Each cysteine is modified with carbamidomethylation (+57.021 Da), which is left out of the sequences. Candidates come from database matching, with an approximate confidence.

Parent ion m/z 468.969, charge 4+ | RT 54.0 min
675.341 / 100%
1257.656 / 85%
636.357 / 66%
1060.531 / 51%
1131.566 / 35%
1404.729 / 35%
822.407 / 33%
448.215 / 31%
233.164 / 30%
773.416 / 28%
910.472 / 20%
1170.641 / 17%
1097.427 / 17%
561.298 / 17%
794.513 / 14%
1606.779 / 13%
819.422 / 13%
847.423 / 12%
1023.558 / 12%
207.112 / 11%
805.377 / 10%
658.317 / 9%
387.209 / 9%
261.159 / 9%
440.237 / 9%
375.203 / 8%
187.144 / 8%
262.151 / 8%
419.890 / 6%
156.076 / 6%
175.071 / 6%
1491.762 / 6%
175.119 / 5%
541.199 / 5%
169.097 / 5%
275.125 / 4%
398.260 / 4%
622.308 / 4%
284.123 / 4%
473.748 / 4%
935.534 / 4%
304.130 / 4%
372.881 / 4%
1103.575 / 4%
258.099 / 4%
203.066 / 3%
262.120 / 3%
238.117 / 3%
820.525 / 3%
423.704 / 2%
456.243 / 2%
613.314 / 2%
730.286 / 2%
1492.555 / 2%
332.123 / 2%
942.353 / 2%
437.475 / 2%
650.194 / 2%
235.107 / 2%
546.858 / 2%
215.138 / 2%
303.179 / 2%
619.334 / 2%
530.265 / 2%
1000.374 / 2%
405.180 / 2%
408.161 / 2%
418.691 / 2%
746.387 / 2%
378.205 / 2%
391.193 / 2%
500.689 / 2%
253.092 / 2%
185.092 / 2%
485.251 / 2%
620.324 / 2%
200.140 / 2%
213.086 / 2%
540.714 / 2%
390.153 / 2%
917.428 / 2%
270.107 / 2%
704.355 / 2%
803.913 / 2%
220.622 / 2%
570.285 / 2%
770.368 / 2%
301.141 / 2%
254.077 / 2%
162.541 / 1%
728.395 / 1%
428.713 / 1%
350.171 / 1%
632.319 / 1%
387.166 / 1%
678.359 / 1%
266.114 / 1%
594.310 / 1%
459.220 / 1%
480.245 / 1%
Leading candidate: S[+79.9663]VDSFSFLHHPVHQR (firm)
Modified residues: phosphorylation on S1; Chemical formula: C81H118N25O25P; Monoisotopic mass: 1871.8468 Da; Matched intensity: 37%; Bond coverage: 12 of 14; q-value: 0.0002; Precursor neutral mass: 1871.847 Da; Residues whose order the peaks leave open: S1-V2, P11-V12
Annotation: 175.119 y1 +R; 303.179 y2 +Q; 440.237 y3 +H; 220.622 y3++; 636.357 y5 +PV; 773.416 y6 +H; 387.209 y6++; 910.472 y7 +H; 1023.558 y8 +L; 1170.641 y9 +F; 1257.656 y10 +S; 419.890 y10+++; 1404.729 y11 +F; 1491.762 y12 +S; 746.387 y12++; 1606.779 y13 +D; 619.334 y5-NH3; 620.324 y10-H2O++; 169.097 b2-H3PO4; 284.123 b3-H3PO4; 485.251 int. SFLH
Probable co-eluting peptide: IFNLGESR [z=2] - 261.159 b2; 262.151 y2; 375.203 b3; 391.193 y3; 448.215 y4; 561.298 y5; 675.341 y6; 822.407 y7

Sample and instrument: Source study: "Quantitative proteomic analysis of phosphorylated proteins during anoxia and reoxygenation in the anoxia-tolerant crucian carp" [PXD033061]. In terms of species, the sample is from Carassius carassius. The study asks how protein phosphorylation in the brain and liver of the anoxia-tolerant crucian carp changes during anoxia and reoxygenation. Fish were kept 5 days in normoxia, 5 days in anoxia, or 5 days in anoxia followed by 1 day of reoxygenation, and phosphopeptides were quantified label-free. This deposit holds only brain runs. Experimental condition: material: brain; extract: phosphopeptides (TiO2 enrichment). Proteolysis: trypsin. The mass spectrometer used for acquisition was Q Exactive.